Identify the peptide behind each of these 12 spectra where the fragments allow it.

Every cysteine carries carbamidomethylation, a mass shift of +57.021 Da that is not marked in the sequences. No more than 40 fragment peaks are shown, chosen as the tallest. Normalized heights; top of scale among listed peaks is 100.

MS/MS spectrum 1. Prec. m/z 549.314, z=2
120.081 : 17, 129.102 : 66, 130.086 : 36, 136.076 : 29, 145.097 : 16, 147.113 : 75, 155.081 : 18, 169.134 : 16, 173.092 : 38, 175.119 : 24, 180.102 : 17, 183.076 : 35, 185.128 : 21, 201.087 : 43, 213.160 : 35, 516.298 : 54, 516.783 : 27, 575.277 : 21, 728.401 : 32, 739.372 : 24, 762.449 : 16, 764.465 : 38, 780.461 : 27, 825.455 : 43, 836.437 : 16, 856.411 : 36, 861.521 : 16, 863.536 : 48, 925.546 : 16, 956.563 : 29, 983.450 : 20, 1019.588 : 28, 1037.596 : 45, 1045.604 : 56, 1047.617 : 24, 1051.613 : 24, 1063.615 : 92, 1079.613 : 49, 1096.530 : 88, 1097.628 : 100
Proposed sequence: no confident match

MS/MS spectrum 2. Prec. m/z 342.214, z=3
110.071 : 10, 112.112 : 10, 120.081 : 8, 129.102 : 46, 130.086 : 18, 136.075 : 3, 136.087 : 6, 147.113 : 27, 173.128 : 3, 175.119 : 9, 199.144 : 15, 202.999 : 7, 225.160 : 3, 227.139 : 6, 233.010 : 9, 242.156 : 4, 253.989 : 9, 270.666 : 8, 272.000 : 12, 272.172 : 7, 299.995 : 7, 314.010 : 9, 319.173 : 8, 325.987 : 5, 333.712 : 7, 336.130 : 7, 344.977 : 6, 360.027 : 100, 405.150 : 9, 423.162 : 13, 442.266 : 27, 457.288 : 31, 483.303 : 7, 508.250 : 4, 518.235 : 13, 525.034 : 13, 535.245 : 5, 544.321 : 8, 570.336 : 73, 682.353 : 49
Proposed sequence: no confident match

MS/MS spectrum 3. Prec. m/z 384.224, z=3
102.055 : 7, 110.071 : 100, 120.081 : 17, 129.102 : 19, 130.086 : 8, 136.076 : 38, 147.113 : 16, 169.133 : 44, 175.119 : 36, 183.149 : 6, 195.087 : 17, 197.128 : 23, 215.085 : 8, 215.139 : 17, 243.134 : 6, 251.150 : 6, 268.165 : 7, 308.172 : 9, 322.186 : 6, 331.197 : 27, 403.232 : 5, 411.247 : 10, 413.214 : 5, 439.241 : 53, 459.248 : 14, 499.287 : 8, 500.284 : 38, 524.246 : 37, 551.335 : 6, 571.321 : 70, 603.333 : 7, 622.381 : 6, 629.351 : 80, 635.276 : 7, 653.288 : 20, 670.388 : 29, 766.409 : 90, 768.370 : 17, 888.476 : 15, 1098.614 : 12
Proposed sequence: no confident match

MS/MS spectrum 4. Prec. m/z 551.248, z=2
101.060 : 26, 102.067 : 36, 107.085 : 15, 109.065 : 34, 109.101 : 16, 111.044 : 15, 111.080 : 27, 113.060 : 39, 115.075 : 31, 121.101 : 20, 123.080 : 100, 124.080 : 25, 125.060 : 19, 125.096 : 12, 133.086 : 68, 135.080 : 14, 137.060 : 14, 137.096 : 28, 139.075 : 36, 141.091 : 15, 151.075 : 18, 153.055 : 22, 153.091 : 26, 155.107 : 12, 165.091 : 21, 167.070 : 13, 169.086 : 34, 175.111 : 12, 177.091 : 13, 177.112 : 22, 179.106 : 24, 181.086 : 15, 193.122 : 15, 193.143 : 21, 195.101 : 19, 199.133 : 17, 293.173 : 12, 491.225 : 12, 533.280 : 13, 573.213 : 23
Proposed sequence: none found

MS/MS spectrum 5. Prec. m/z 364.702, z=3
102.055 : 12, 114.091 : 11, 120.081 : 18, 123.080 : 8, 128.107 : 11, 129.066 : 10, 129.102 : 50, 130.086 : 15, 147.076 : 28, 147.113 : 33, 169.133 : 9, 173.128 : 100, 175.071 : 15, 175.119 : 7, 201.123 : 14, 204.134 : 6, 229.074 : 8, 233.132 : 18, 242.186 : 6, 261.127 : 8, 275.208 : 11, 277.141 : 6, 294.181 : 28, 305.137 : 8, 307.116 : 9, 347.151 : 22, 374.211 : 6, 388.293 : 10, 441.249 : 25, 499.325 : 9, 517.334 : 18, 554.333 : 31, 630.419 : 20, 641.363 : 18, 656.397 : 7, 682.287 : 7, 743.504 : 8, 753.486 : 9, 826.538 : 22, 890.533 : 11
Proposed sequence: none found

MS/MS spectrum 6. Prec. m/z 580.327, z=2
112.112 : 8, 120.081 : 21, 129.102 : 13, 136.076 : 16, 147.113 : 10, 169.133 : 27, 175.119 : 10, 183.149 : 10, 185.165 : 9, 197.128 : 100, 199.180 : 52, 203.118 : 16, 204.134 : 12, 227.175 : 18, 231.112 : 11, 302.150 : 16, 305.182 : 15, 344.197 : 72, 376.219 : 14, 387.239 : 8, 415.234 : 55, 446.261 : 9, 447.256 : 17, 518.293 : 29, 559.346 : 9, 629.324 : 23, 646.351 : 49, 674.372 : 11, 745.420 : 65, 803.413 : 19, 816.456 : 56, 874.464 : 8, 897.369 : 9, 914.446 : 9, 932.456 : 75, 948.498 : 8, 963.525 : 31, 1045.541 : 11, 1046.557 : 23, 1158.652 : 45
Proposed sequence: IGMLVREWR
Confidence: 0.25
Also possible: LGFKPGNGLEK (0.15)
Different peptides fit this precursor.
Assigned peaks for the leading candidate: y(1) (175.119), b(3) (302.150), a(4) (387.239), b(4) (415.234), y(4)-NH3 (629.324), y(4) (646.351), y(5) (745.420), y(8) (1046.557)

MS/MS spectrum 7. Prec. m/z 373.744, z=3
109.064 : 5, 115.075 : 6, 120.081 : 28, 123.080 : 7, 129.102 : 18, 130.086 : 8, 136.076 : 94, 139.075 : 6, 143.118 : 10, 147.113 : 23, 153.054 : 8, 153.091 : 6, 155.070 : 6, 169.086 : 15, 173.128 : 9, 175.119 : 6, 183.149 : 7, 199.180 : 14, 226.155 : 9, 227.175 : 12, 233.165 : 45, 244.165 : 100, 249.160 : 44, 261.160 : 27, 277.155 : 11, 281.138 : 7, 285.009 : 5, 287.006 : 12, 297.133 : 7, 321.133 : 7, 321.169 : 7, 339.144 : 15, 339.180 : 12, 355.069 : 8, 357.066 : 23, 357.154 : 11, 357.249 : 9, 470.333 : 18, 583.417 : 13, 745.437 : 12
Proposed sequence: no peptide assigned

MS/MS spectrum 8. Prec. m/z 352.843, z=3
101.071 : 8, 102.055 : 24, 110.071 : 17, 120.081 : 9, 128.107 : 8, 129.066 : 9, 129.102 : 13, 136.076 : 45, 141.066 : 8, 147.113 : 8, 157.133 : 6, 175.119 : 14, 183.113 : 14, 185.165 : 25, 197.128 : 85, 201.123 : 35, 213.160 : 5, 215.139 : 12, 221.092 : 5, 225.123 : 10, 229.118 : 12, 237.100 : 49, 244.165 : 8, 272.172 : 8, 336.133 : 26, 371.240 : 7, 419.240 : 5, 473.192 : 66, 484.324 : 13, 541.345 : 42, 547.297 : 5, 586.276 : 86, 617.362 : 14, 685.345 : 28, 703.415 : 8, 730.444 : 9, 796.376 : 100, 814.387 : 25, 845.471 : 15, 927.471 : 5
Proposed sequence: none found

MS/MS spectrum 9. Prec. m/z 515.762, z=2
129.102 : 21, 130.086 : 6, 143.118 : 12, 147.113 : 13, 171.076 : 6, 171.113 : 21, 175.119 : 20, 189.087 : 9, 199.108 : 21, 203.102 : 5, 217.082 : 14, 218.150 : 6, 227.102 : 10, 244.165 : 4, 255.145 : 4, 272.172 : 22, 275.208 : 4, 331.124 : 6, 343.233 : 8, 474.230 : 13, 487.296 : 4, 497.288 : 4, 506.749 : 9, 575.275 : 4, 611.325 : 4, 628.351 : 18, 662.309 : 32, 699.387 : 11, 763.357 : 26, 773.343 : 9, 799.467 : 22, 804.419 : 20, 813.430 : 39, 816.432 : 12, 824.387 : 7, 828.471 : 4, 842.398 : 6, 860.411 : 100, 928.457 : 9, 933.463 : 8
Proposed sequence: VAPTSTPSDR
Confidence: 0.98
Theoretical neutral mass: 1029.5091 Da
Assigned peaks: a(2) (143.118), internal-TS-H2O (171.076), b(2) (171.113), y(1) (175.119), internal-TS (189.087), internal-PT (199.108), y(4) (474.230), y(5) (575.275), y(6) (662.309), y(7) (763.357), y(8)-H2O (842.398), y(8) (860.411)

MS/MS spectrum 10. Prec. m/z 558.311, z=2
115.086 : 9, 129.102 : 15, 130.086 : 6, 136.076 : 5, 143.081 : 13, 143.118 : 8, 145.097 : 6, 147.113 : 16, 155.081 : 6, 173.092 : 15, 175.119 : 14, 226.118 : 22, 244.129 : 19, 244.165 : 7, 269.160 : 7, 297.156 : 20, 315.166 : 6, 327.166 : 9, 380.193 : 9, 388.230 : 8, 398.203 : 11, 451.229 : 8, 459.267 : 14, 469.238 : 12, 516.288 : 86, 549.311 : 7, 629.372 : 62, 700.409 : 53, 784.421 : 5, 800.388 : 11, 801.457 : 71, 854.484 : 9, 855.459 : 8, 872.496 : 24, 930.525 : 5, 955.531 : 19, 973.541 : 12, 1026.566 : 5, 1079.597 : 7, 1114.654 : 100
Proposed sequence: no reliable match

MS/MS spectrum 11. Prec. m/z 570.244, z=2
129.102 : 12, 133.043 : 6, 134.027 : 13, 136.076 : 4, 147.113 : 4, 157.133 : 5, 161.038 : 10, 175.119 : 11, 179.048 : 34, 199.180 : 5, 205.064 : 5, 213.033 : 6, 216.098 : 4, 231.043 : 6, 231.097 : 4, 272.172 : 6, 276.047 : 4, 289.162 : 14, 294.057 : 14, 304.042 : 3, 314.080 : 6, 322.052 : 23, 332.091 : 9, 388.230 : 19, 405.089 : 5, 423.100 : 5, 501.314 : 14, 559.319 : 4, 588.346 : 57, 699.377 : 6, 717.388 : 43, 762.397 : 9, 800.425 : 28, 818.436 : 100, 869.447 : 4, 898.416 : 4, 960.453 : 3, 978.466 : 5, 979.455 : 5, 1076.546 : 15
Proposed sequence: unidentified

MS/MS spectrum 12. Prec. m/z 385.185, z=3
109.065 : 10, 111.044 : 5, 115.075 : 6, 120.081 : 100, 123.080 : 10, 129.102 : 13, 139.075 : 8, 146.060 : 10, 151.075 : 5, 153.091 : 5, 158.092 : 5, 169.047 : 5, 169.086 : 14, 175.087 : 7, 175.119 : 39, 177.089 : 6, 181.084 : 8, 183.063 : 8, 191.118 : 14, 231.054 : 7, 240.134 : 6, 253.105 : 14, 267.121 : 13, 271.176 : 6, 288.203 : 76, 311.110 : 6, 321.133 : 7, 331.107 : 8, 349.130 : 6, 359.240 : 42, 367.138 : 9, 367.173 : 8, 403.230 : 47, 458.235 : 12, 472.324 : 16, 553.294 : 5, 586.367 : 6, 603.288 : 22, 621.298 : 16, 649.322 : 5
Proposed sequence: unassigned

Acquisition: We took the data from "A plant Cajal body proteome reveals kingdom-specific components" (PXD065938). The sample was prepared from Nicotiana benthamiana. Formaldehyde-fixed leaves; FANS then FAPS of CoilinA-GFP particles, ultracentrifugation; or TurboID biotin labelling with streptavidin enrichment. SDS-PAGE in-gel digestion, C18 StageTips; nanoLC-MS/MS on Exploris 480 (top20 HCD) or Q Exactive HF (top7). The proteins were cleaved with trypsin. Processing: isotope clusters collapsed and converted to charge 1; other peaks left as measured.